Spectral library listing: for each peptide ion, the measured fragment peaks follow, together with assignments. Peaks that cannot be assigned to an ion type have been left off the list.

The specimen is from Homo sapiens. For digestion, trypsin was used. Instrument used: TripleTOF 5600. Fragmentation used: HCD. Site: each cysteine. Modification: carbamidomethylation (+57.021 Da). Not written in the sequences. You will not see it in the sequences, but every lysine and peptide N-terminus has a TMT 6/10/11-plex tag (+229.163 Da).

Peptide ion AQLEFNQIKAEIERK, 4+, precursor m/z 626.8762
120.081[0.26] (imm(F)),230.170[1.00] (cleaved tag),266.692[0.09] (y2^2+),273.212[0.07] (a1),301.207[0.16] (b1),376.276[0.40] (y1),387.756[0.13] (y4^2+),429.266[0.26] (b2),514.354[0.08] (a3),542.349[0.20] (b3),
612.039[0.06] (y11^3+),622.620[0.05] (prec-NH3^4+),622.871[0.04] (prec-NH3^4+ isotope),643.400[0.06] (y3-H2O),657.913[0.06] (y7-NH3^2+),666.418[0.04] (y7^2+),671.394[0.33] (b4),735.426[0.07] (y14^3+),757.468[0.07] (y4-NH3),774.496[0.04] (y4),
801.463[0.04] (b10^2+),818.465[0.10] (b5),835.510[0.04] (y10-NH3^2+),844.016[0.06] (y10^2+),866.007[0.04] (b11^2+),866.502[0.05] (b11^2+ isotope),904.511[0.04] (a6),917.547[0.09] (y11^2+),932.506[0.11] (b6),957.560[0.05] (y6-NH3),
974.576[0.05] (y6),982.072[0.06] (y12^2+),1038.612[0.05] (y13^2+),1060.578[0.09] (b7),1173.660[0.05] (b8)
Certainty: 99%

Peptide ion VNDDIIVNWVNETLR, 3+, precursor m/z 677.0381
158.093[0.03] (y1-NH3),159.092[0.30] (imm(W)),175.119[0.21] (y1),230.171[0.57] (cleaved tag),271.178[0.03] (y2-NH3),288.203[0.03] (y2),301.246[0.06] (a1),329.240[0.10] (b1),345.142[0.03] (NET internal),372.221[0.04] (y3-NH3),
389.252[0.07] (y3),400.198[0.04] (VNW internal),443.283[0.03] (b2),518.292[0.03] (y4),558.310[0.12] (b3),615.312[0.05] (y5-NH3),632.338[0.15] (y5),673.336[1.00] (b4),731.406[0.17] (y6),758.423[0.08] (a5),
786.422[0.47] (b5),899.502[0.19] (b6),917.488[0.10] (y7),998.571[0.04] (b7),1014.501[0.03] (y8-NH3),1031.525[0.17] (y8),1112.618[0.05] (b8),1130.594[0.09] (y9)
Certainty: 99%

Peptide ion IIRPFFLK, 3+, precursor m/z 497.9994
112.087[0.07] (imm(R-NH3)),120.081[0.40] (imm(F)),230.170[1.00] (cleaved tag),306.724[0.11] (b3^2+),315.260[0.19] (a1),343.255[0.52] (b1),346.737[0.17] (b4-NH3^2+),376.277[0.73] (y1),392.198[0.08] (PFF internal),428.789[0.04] (b5^2+),
456.338[0.23] (b2),489.361[0.55] (y2),502.318[0.04] (b6^2+),510.318[0.05] (y6-NH3^2+),575.373[0.08] (y7^2+),575.877[0.08] (y7^2+ isotope),595.415[0.57] (b3-NH3),636.430[0.39] (y3),783.498[0.13] (y4),839.536[0.19] (b5-NH3),
880.551[0.30] (y5),986.607[0.04] (b6-NH3),1019.624[0.04] (y6-NH3)
Certainty: 99%

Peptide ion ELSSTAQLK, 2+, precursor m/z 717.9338
230.171[1.00] (cleaved tag),331.219[0.19] (a1),359.215[0.30] (b1),376.278[0.22] (y1),444.303[0.05] (a2),472.300[0.10] (b2),489.363[0.08] (y2),559.333[0.09] (b3),600.391[0.02] (y3-NH3),617.426[0.03] (y3),
628.354[0.04] (b4-H2O),646.367[0.08] (b4),688.460[0.03] (y4),747.414[0.06] (b5),818.455[0.06] (b6)
Certainty: 99%

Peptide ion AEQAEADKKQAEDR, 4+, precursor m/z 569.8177
175.118[0.53] (y1),230.170[1.00] (cleaved tag),290.147[0.13] (y2),301.209[0.14] (b1),402.261[0.09] (a2),430.252[0.25] (b2),558.313[0.12] (b3),629.344[0.14] (b4),944.464[0.12] (b7)
Certainty: 99%